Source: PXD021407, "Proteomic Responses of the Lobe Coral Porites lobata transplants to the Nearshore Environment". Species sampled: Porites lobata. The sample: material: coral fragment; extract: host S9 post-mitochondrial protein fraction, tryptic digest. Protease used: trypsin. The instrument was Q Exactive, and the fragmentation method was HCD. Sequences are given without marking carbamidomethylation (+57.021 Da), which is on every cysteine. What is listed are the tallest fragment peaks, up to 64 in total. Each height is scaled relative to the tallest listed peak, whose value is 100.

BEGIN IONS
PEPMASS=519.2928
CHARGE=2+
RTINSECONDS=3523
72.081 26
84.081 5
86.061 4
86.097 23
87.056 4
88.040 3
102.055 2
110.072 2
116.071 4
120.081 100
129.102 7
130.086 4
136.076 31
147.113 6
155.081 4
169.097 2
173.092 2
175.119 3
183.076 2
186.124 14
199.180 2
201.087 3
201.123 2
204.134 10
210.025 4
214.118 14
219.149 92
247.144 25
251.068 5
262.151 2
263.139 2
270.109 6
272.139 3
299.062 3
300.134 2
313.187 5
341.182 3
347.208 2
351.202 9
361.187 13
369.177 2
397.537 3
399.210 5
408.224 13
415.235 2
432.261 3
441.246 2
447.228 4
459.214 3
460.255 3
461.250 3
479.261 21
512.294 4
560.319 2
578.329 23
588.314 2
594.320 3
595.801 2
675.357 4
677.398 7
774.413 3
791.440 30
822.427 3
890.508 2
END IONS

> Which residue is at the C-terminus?
It is lysine (K).

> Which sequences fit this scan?
1. FVNVVAGFGK (0.99)

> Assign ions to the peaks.
72.081 → Imm-V
84.081 → Imm-K-NH3
87.056 → Imm-N
120.081 → Imm-F
129.102 → y1-H2O
130.086 → y1-NH3
147.113 → y1
186.124 → y2-H2O
204.134 → y2
214.118 → int. VN
219.149 → a2
247.144 → b2
313.187 → int. VNV
351.202 → y3
361.187 → b3
408.224 → y4
432.261 → a4
460.255 → b4
479.261 → y5
578.329 → y6
677.398 → y7
774.413 → y8-NH3
791.440 → y8
890.508 → y9

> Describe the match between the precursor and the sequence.
The theoretical m/z is 519.2926, which gives an error of +0.5 ppm.

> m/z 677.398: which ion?
The ion y7 accounts for m/z 677.398: the last 7 residues (VVAGFGK), charge 1+.